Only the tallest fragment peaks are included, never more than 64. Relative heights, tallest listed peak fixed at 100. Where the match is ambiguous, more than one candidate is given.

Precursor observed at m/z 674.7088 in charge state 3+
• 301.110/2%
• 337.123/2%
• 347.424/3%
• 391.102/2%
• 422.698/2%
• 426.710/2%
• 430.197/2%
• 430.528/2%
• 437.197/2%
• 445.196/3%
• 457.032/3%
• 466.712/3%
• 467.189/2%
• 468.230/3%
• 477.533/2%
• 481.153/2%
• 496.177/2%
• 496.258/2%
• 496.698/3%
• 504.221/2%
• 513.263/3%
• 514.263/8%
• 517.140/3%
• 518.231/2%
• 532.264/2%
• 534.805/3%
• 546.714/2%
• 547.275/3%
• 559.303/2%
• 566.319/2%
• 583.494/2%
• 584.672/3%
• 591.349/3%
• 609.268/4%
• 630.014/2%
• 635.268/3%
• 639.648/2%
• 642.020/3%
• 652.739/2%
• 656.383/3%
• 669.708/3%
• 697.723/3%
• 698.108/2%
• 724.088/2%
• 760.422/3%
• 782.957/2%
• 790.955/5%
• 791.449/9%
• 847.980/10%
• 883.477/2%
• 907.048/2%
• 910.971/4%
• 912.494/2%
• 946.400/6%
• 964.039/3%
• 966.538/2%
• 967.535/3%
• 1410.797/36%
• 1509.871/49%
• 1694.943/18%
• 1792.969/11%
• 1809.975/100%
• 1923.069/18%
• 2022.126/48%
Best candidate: VLDNAVTQIRPLQQ[+0.9840]QGIK
Probability: 0.30
Runners-up: VLDNAVTQIRPLQ[+0.9840]QQGIK (0.30); VLDNAVTQIRPLQQQ[+0.9840]GIK (0.25)
Too few site-determining ions to place the modification firmly.
Neutral mass: 2021.105 Da
Peak annotations for the leading candidate: 301.110 [internal DNA], 513.263 [b5], 534.805 [y9++], 591.349 [y10++], 790.955 [y14++], 791.449 [y14++ M+1], 847.980 [y15++], 1410.797 [y12], 1509.871 [y13], 1694.943 [y15], 1809.975 [y16], 1923.069 [y17], 2022.126 [precursor]

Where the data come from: Protease used: trypsin. MS instrument: timsTOF Pro | fragmentation: CID.